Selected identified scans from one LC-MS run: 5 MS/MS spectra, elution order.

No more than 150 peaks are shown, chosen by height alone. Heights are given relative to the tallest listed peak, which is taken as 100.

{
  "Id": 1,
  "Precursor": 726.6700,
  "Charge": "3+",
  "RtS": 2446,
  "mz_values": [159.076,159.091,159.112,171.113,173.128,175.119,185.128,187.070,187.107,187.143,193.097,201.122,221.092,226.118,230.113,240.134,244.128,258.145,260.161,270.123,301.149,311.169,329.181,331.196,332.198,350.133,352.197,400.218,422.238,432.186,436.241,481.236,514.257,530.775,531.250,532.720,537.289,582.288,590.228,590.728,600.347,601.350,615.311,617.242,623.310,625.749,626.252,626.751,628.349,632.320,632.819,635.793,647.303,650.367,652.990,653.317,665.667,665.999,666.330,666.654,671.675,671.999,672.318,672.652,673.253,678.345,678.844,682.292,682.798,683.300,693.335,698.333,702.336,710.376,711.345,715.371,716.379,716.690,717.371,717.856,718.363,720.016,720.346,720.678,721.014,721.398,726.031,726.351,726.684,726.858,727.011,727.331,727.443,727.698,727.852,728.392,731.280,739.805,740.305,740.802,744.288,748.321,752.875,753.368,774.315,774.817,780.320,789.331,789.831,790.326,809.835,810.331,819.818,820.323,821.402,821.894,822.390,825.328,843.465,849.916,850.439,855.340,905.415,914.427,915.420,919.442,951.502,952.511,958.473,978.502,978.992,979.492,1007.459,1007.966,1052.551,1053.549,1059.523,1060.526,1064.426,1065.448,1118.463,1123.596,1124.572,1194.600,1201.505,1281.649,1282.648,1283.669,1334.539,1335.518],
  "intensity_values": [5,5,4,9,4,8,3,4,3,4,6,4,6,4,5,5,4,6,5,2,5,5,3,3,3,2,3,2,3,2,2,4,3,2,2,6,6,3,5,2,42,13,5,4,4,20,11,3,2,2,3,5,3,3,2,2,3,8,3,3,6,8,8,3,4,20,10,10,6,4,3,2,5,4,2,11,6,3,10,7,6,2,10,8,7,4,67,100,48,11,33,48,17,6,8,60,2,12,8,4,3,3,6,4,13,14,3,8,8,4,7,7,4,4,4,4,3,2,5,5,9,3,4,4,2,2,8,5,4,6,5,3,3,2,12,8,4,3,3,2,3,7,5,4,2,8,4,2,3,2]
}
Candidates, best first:
  YGEEGHASTWTDKDPVTQR at M+1 99%
Calculated monoisotopic mass: 2175.9821 Da | Bond coverage: 13 of 18 | Order not fixed by the main ion series: S8-T9, T11-D12, P15-Q18
Matched peaks: 175.119 y1, 600.347 y5, 715.371 y6, 843.465 y7, 422.238 y7^2, 1059.523 y9, 623.310 y10^2, 752.875 y13^2, 821.402 y14^2, 849.916 y15^2, 914.427 y16^2, 1007.459 y18^2, 221.092 b2, 350.133 b3, 673.253 b6, 744.288 b7, 1118.463 b10, 1334.539 b12, 789.331 b14^2, 905.415 y16-H2O^2, 1201.505 b11-H2O, 780.320 b14-H2O^2, 193.097 a2, 311.169 int VTQ-H2O, 329.181 int VTQ, 159.091 imm(W), 601.350 y5 iso1, 716.379 y6 iso1, 789.831 b14^2 iso1, 790.326 b14^2 iso2, 1007.966 y18^2 iso1, 1060.526 y9 iso1

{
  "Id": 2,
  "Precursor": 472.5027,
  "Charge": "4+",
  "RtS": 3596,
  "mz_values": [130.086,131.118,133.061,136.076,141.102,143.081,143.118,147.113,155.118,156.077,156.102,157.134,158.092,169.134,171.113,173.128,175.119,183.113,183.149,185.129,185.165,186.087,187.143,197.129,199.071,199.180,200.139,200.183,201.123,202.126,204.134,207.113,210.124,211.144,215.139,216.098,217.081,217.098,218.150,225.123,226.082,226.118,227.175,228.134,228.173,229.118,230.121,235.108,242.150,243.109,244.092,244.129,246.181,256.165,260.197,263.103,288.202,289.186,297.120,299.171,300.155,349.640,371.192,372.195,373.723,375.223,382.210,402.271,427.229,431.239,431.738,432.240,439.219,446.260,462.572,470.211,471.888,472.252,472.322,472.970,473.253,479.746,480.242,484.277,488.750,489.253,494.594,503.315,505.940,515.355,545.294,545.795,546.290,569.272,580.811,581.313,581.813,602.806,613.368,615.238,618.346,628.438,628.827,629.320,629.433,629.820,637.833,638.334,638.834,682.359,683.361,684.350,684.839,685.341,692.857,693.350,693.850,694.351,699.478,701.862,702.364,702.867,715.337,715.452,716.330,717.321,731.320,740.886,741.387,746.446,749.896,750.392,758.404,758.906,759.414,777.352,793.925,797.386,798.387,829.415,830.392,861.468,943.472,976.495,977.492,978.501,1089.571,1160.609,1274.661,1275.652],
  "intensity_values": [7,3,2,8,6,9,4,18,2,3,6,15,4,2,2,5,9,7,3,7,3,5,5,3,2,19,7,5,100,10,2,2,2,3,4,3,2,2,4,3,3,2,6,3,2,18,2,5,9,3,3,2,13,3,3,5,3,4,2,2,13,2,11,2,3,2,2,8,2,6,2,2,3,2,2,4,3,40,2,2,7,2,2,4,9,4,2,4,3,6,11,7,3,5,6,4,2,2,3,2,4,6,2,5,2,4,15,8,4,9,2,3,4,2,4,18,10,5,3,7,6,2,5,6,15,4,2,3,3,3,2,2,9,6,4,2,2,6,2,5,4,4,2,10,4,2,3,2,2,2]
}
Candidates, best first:
  DIAALQNAIDDKDKEVK at M+1 99%
Calculated monoisotopic mass: 1884.9793 Da | Bond coverage: 15 of 16 | Order not fixed by the main ion series: D1-I2
Matched peaks: 147.113 y1, 246.181 y2, 375.223 y3, 503.315 y4, 618.346 y5, 746.446 y6, 373.723 y6^2, 861.468 y7, 431.239 y7^2, 976.495 y8, 488.750 y8^2, 1089.571 y9, 545.294 y9^2, 1160.609 y10, 580.811 y10^2, 1274.661 y11, 637.833 y11^2, 701.862 y12^2, 758.404 y13^2, 505.940 y13^3, 793.925 y14^2, 229.118 b2, 300.155 b3, 371.192 b4, 484.277 b5, 130.086 y1-NH3, 479.746 y8-H2O^2, 480.242 y8-NH3^2, 628.827 y11-H2O^2, 629.320 y11-NH3^2, 692.857 y12-H2O^2, 693.350 y12-NH3^2, 749.896 y13-NH3^2, 201.123 a2, 472.252 parent^4, 143.081 int AA, 157.134 int IA-CO, 158.092 int NA-CO, 185.129 int IA, 186.087 int NA, 242.150 int LQ, 243.109 int QN, 244.129 int DK, 256.165 int IAA, 299.171 int NAI, 427.229 int ALQN, 202.126 a2 iso1, 230.121 b2 iso1, 372.195 b4 iso1, 431.738 y7^2 iso1, 489.253 y8^2 iso1, 545.795 y9^2 iso1, 581.313 y10^2 iso1, 581.813 y10^2 iso2, 629.820 y11-NH3^2 iso1, 638.334 y11^2 iso1, 638.834 y11^2 iso2, 693.850 y12-NH3^2 iso1, 694.351 y12-NH3^2 iso2, 702.364 y12^2 iso1, 702.867 y12^2 iso2, 750.392 y13-NH3^2 iso1, 758.906 y13^2 iso1, 759.414 y13^2 iso2, 977.492 y8 iso1, 978.501 y8 iso2

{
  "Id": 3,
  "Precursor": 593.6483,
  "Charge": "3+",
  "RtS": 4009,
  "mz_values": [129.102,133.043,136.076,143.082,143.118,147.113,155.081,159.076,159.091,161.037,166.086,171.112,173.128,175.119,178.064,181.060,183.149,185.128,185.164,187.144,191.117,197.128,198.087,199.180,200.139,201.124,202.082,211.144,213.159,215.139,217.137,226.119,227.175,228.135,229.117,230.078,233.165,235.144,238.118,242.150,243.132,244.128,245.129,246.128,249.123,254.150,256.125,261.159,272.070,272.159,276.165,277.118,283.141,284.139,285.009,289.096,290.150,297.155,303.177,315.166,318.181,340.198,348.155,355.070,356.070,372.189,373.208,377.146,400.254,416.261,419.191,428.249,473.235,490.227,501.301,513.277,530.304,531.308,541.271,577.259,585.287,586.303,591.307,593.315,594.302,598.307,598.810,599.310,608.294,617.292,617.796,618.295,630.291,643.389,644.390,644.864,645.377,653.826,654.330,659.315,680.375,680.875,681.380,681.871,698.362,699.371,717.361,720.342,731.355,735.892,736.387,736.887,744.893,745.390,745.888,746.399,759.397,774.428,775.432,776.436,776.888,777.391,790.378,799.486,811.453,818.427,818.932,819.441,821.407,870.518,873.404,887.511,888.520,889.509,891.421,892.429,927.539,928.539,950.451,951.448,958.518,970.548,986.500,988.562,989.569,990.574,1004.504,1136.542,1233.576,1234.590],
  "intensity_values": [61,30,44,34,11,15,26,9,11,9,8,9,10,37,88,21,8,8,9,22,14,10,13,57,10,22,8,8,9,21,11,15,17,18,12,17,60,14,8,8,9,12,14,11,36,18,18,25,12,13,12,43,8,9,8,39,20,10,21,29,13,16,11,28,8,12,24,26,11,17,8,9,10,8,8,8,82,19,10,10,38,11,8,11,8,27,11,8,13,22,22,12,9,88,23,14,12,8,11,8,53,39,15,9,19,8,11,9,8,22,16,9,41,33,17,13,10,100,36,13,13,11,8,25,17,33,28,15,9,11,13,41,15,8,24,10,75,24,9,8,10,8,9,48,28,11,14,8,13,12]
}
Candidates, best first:
  AAFEAGDKTIMINIQR at M+1 99%
Calculated monoisotopic mass: 1776.9193 Da | Bond coverage: 12 of 15 | Order not fixed by the main ion series: G6-K8
Matched peaks: 175.119 y1, 303.177 y2, 416.261 y3, 530.304 y4, 643.389 y5, 774.428 y6, 887.511 y7, 988.562 y8, 680.375 y12^2, 744.893 y13^2, 818.427 y14^2, 143.082 b2, 290.150 b3, 419.191 b4, 490.227 b5, 790.378 b8, 891.421 b9, 1004.504 b10, 513.277 y4-NH3, 970.548 y8-H2O, 735.892 y13-H2O^2, 873.404 b9-H2O, 986.500 b10-H2O, 593.315 parent^3, 348.155 int AFE, 372.189 int AGDK, 531.308 y4 iso1, 644.390 y5 iso1, 680.875 y12^2 iso1, 681.380 y12^2 iso2, 736.387 y13-H2O^2 iso1, 736.887 y13-H2O^2 iso2, 745.390 y13^2 iso1, 745.888 y13^2 iso2, 775.432 y6 iso1, 776.436 y6 iso2, 818.932 y14^2 iso1, 888.520 y7 iso1, 892.429 b9 iso1, 989.569 y8 iso1, 990.574 y8 iso2

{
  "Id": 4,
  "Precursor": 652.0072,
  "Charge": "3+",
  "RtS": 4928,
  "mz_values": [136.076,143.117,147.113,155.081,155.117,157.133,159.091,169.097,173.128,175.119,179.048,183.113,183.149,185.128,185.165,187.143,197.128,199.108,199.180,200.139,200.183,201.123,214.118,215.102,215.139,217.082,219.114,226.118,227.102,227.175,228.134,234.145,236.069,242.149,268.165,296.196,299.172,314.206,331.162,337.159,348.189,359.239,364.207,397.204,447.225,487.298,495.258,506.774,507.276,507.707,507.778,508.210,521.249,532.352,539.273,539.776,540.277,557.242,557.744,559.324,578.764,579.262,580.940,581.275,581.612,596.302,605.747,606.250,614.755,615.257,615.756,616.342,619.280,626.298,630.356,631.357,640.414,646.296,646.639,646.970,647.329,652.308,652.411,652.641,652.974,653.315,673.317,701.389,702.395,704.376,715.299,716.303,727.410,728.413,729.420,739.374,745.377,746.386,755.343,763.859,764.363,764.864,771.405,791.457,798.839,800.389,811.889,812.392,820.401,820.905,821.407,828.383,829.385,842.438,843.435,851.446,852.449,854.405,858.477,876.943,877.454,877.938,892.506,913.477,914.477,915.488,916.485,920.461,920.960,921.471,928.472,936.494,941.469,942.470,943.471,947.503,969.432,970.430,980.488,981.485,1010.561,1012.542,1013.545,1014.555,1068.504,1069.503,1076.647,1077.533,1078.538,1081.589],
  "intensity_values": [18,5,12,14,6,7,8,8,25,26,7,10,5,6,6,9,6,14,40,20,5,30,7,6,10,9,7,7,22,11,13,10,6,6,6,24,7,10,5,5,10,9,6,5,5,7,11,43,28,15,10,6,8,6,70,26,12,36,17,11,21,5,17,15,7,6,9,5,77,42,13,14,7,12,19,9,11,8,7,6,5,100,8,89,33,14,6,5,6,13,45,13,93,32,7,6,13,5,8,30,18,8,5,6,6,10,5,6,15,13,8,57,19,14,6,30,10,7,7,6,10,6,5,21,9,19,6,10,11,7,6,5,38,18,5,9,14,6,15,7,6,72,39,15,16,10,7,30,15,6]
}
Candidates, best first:
  RGDGEAELIPGLEEAIQR at M+1 99%
Calculated monoisotopic mass: 1951.9963 Da | Bond coverage: 8 of 17 | Order not fixed by the main ion series: R1-E7, G11-L12, A15-Q17
Matched peaks: 175.119 y1, 487.298 y4, 616.342 y5, 745.377 y6, 915.488 y8, 1012.542 y9, 506.774 y9^2, 715.299 b7, 828.383 b8, 941.469 b9, 1077.533 b11-H2O, 539.273 b11-H2O^2, 596.302 b12-NH3^2, 800.389 a8, 913.477 a9, 268.165 int IPG, 507.276 y9^2 iso1, 507.778 y9^2 iso2, 539.776 b11-H2O^2 iso1, 540.277 b11-H2O^2 iso2, 716.303 b7 iso1, 746.386 y6 iso1, 829.385 b8 iso1, 914.477 a9 iso1, 916.485 y8 iso1, 942.470 b9 iso1, 943.471 b9 iso2, 1013.545 y9 iso1, 1014.555 y9 iso2, 1078.538 b11-H2O iso1

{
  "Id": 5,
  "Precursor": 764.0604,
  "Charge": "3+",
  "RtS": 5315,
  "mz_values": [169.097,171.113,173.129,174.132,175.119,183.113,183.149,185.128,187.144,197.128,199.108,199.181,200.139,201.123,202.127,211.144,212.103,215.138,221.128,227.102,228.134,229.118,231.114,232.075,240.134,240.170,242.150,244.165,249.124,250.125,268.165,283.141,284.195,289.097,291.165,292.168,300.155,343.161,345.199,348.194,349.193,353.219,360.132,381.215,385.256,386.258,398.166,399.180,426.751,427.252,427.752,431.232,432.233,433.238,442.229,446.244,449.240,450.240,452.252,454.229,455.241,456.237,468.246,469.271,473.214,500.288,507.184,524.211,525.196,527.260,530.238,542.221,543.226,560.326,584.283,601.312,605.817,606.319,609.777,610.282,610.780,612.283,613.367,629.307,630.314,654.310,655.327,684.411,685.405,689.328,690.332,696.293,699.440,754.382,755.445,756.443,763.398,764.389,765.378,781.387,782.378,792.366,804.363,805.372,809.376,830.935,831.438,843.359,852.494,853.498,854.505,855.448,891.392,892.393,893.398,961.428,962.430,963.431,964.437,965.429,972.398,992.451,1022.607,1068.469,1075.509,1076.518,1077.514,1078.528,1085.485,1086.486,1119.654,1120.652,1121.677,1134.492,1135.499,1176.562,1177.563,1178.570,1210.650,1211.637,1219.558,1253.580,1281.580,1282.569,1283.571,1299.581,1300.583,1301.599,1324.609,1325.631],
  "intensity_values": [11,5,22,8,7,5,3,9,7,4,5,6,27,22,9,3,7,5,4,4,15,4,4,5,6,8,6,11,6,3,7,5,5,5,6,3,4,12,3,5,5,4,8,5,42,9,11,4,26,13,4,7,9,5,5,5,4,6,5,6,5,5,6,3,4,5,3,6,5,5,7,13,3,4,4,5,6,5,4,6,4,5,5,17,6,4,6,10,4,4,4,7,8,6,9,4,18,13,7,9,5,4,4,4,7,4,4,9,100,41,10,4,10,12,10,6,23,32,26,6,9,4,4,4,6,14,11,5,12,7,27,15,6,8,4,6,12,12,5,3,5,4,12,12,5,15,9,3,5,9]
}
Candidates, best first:
  AC[Carbamidomethyl]QLGVPNADGSPGIPAALDPIR at M+1 99%
Calculated monoisotopic mass: 2288.1583 Da | Bond coverage: 15 of 22 | Order not fixed by the main ion series: A1-C2, P7-S12, P21-I22
Matched peaks: 175.119 y1, 385.256 y3, 500.288 y4, 613.367 y5, 684.411 y6, 755.445 y7, 852.494 y8, 426.751 y8^2, 1022.607 y10, 1119.654 y11, 560.326 y11^2, 830.935 y17^2, 232.075 b2, 360.132 b3, 473.214 b4, 530.238 b5, 629.307 b6, 1324.609 b14, 612.283 b6-NH3, 601.312 a6, 240.134 int PAA, 268.165 int PGI, 283.141 int PNA, 300.155 int ALD, 353.219 int IPAA, 398.166 int PNAD, 468.246 int PAALD, 542.221 int PNADGS, 386.258 y3 iso1, 427.252 y8^2 iso1, 427.752 y8^2 iso2, 543.226 int PNADGS iso1, 630.314 b6 iso1, 756.443 y7 iso1, 831.438 y17^2 iso1, 853.498 y8 iso1, 854.505 y8 iso2, 1120.652 y11 iso1

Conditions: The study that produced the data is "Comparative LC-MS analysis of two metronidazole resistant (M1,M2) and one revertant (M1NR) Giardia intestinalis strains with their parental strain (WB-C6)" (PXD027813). Organism of origin: Giardia lamblia ATCC 50803. Proteomic comparison of two UV-mutagenesis-derived, in vitro selected metronidazole-resistant Giardia intestinalis lines (M1, M2) and a spontaneous sensitive revertant (M1NR) with their parental line WB-C6, to find changes underlying metronidazole resistance. Four replicates per line were grown without metronidazole; M1 was also grown with 20 µM metronidazole. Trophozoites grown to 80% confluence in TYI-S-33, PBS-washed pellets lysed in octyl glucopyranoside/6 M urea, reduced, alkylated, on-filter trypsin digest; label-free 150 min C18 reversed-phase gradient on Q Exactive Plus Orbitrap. Conditions of this sample: material: trophozoite cells; medium: TYI-S-33; strain: WB-C6; genotype: parental, metronidazole sensitive. Protease for the digest: trypsin. Instrument: Q Exactive Plus (fragmentation by HCD).